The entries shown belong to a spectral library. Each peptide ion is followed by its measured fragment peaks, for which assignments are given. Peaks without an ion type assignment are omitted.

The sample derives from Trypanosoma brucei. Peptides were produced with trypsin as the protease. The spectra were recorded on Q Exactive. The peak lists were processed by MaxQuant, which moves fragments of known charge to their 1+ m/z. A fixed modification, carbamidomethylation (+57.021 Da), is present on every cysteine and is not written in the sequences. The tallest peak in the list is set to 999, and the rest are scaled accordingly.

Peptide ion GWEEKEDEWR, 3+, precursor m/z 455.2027
102.055 512 imm. E
158.093 164 y1-NH3
159.092 219 imm. W
175.119 999 y1
216.114 672 a2
244.108 225 b2
361.198 468 y2
490.243 264 y3
605.266 428 y4
734.310 586 y5
862.406 423 y6
973.434 160 y7-H2O
1102.480 992 y8-H2O
Conf.: 99%

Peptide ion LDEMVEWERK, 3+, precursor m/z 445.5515
102.055 97 imm. E
104.053 153 imm. M
129.102 64 y1-H2O
130.086 30 y1-NH3
147.113 47 y1
159.092 65 imm. W
201.124 222 a2
203.121 140 int MV-CO
217.082 283 int DE-CO
229.118 205 b2
231.116 50 int MV
233.096 117 int EM-CO
245.077 675 int DE
261.090 92 int EM
286.187 23 y2-NH3
303.214 170 y2
309.671 36 y4²⁺
342.148 32 int EMV-H2O
358.107 29 int DEM-H2O
358.160 63 b3
360.158 22 int EMV
376.117 275 int DEM
432.257 155 y3
472.230 21 int WER
475.187 37 int DEMV
601.270 51 int EWER
618.336 481 y4
729.369 175 y5-H2O
747.379 999 y5
846.448 784 y6
960.453 21 y7-NH3
977.488 441 y7
1088.517 179 y8-H2O
1106.530 157 y8
1221.557 394 y9
Conf.: 99%

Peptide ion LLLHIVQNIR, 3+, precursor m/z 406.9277
101.072 48 imm. Q
110.072 452 imm. H
158.093 104 y1-NH3
175.119 503 y1
199.181 399 a2
227.176 175 b2
364.234 178 int LLH
402.246 999 y3
530.307 128 y4
629.379 387 y5
742.458 583 y6
879.515 495 y7
Conf.: 99%